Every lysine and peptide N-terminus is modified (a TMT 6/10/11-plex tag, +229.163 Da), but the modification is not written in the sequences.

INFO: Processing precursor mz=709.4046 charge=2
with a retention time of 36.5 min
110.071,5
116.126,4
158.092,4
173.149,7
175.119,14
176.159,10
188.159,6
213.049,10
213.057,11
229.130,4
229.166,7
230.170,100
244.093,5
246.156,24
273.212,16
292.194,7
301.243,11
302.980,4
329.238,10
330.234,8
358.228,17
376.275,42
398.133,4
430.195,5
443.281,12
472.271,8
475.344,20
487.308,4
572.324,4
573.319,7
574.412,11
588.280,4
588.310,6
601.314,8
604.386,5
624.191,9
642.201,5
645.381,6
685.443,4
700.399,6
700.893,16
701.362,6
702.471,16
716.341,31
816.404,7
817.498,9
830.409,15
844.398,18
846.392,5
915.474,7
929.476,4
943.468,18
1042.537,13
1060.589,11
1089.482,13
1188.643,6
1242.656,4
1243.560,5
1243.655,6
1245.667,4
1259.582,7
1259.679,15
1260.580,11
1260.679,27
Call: QNEDQVVK [0.99]
Molecular formula: C55[13C]8H106N14[15N]2O20 | Calculated monoisotopic mass: 1416.7978 Da | Error: -2.2 ppm | Share of listed intensity explained: 52% | Protein match: 2-hydroxyacyl-CoA lyase 2 (ILVBL, F6QMZ5) | Protein positions: 596-603 | Taxon: Equus caballus | Observed mass: 1416.795 Da | Order not fixed by the main ion series: none
Fragment assignments:
110.071,5 = ?
116.126,4 = ?
158.092,4 = ?
173.149,7 = ?
175.119,14 = ?
176.159,10 = ?
188.159,6 = ?
213.049,10 = ?
213.057,11 = ?
229.130,4 = ?
229.166,7 = ?
230.170,100 = cleaved tag
244.093,5 = ?
246.156,24 = ?
273.212,16 = ?
292.194,7 = ?
301.243,11 = ?
302.980,4 = ?
329.238,10 = ?
330.234,8 = a1
358.228,17 = b1
376.275,42 = y1
398.133,4 = ?
430.195,5 = ?
443.281,12 = ?
472.271,8 = b2
475.344,20 = y2
487.308,4 = ?
572.324,4 = ?
573.319,7 = a3
574.412,11 = y3
588.280,4 = ?
588.310,6 = ?
601.314,8 = b3
604.386,5 = ?
624.191,9 = ?
642.201,5 = ?
645.381,6 = ?
685.443,4 = y4-NH3
700.399,6 = prec-H2O^2
700.893,16 = prec-NH3^2
701.362,6 = ?
702.471,16 = y4
716.341,31 = b4
816.404,7 = a5
817.498,9 = y5
830.409,15 = ?
844.398,18 = b5
846.392,5 = ?
915.474,7 = a6
929.476,4 = ?
943.468,18 = b6
1042.537,13 = b7
1060.589,11 = y7
1089.482,13 = ?
1188.643,6 = ?
1242.656,4 = ?
1243.560,5 = ?
1243.655,6 = ?
1245.667,4 = ?
1259.582,7 = ?
1259.679,15 = ?
1260.580,11 = ?
1260.679,27 = ?

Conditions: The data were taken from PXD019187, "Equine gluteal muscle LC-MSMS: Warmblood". The sample was taken from Equus caballus. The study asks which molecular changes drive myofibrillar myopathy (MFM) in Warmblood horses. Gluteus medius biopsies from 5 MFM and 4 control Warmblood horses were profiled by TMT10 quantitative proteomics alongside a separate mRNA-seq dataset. Snap-frozen gluteal muscle in RIPA buffer; FASP trypsin digest; C18 desalting; TMT10 labelling, pooled; OFFGEL fractionation into 12 fractions; EASY-nLC 1200 C18 nano-LC; Q Exactive HF-X, top 20 HCD. Sample details: strain: Warmblood; material: gluteus medius muscle; mixed groups: myofibrillar myopathy and control horses in one TMT10 set; extract: RIPA buffer protein extract, tryptic peptides. Proteins were proteolysed with trypsin.